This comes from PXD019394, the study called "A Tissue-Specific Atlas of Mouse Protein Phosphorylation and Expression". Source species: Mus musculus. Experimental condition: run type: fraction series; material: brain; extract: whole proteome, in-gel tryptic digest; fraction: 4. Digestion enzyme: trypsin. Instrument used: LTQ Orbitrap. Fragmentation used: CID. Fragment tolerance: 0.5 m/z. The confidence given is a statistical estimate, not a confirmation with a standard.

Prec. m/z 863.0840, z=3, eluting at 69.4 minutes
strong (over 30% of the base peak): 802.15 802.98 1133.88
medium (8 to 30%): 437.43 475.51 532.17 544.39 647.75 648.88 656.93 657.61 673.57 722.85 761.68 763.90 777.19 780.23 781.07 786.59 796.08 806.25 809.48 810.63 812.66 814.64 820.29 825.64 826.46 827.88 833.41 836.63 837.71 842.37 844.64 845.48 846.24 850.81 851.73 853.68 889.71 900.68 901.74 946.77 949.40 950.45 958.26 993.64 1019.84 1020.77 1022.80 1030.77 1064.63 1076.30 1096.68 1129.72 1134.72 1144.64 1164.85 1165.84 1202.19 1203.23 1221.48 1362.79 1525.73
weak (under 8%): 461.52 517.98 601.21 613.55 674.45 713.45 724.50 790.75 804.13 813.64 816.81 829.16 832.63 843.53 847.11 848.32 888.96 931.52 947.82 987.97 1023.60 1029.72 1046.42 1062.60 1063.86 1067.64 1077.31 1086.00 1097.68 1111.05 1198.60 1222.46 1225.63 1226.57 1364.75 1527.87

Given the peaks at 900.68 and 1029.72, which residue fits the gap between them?
The two peaks differ by 129.04; this matches glutamate (E), residue mass 129.04.

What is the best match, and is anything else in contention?
IAHDIFDHIYSMDENLEFHIK
Estimated confidence: 99%
Not ruled out: nothing close

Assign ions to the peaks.
  437.43 b4
  475.51 b8++
  544.39 y4
  613.55 b10++
  656.93 b11++
  673.57 y5
  674.45 y5 iso1
  713.45 b12-H2O++
  780.23 b13++
  786.59 y6
  802.15 y19+++
  820.29 y13++
  825.64 y20+++
  844.64 b14++
  900.68 y7
  901.74 b15++
  931.52 b8-H2O
  958.26 b16++
  1019.84 y16++
  1022.80 b17++
  1029.72 y8
  1062.60 b9
  1076.30 y17++
  1133.88 y18++
  1144.64 y9
  1164.85 b19++
  1202.19 y19++
  1221.48 b20++
  1225.63 b10
  1226.57 b10 iso1
  1362.79 y11
  1525.73 y12

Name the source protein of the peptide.
Kinesin heavy chain isoform 5C (Kif5c, P28738), residues 112 to 132; it is shared, with other genes numbering 2.

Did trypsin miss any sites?
Count: 0.

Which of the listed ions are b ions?
b4, b8, b9, b10, b11, b13, b14, b15, b16, b17, b19 and b20.